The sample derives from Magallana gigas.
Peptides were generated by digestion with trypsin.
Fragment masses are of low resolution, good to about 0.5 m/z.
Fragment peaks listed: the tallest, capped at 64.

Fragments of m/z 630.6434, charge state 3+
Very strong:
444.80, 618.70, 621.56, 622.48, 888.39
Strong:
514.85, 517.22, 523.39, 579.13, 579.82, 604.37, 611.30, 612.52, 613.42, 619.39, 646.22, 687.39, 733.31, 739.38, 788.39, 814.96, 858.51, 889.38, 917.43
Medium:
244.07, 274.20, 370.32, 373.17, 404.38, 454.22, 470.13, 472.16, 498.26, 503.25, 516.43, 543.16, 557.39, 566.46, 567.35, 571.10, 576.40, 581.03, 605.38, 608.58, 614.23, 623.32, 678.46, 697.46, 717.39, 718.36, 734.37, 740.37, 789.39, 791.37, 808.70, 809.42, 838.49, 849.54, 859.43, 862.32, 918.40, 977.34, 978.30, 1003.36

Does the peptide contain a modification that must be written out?
None to report.

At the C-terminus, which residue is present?
Arginine (R)

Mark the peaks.
y2 +VR: 274.20
y4 +DQ: 517.22
y5 +E: 646.22
y6 +S: 733.31
y7 +E: 862.32
y8 +D: 977.34
y10 2+ +SS: 576.40
b4: 498.26
b5 +L: 611.30
b6 +Q: 739.38
b6 2+: 370.32
b9 2+ +SSD: 514.85
b10 2+ +E: 579.13
b12 2+ +SE: 687.39
b15 2+ +DQV: 858.51
b12-H2O 2+: 678.46
b15-H2O 2+: 849.54
y6 iso1: 734.37
b6 iso1: 740.37
y8 iso1: 978.30

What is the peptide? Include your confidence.
KQQLLQSSDESEDQVR (secure)

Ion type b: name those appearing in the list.
b4, b5, b6, b9, b10, b12 and b15.

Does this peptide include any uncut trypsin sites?
1 skipped, after K1.

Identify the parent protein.
Peroxisomal membrane protein 11C (A0A8W8NMW8), residues 151 to 166 (shared; other genes: 1).